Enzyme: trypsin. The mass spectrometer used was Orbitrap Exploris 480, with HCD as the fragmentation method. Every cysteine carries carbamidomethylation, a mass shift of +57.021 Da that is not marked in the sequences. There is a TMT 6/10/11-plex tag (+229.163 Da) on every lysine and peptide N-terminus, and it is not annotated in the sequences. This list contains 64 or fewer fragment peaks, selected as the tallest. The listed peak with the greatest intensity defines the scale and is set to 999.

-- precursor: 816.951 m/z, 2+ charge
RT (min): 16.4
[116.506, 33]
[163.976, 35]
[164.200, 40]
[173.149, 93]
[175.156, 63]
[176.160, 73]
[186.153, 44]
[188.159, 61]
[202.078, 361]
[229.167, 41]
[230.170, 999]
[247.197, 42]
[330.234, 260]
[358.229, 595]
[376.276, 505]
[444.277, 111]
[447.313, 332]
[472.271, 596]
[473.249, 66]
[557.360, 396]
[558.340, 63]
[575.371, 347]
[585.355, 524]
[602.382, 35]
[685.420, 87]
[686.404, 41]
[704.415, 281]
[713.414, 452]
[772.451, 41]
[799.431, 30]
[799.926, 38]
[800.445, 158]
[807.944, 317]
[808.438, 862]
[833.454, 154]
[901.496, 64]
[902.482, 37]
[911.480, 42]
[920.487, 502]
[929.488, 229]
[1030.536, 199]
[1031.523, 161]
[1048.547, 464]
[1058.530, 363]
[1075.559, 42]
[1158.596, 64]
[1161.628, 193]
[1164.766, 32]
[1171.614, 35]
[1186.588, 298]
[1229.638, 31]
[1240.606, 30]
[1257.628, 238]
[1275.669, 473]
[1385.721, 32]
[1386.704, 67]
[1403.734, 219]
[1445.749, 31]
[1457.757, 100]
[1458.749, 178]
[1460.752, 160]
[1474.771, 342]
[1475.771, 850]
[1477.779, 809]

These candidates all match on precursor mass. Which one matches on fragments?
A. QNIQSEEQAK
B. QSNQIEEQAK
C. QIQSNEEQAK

The answer is QNIQSEEQAK, option A. How many b and y ions does each candidate match? 18 for A, 12 for B and 13 for C.

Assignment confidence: 99%
Ions assigned:
376.276: y1
447.313: y2
575.371: y3
704.415: y4
833.454: y5
920.487: y6
1048.547: y7
1161.628: y8
1275.669: y9
358.229: b1
472.271: b2
585.355: b3
713.414: b4
800.445: b5
929.488: b6
1058.530: b7
1186.588: b8
1257.628: b9
558.340: y3-17
686.404: y4-18
902.482: y6-18
1030.536: y7-18
1031.523: y7-17
911.480: b6-18
1240.606: b9-17
330.234: a1
444.277: a2
557.360: a3
685.420: a4
772.451: a5
901.496: a6
1158.596: a8
1229.638: a9
807.944: parent-18^2+
808.438: parent-17^2+
230.170: whole tag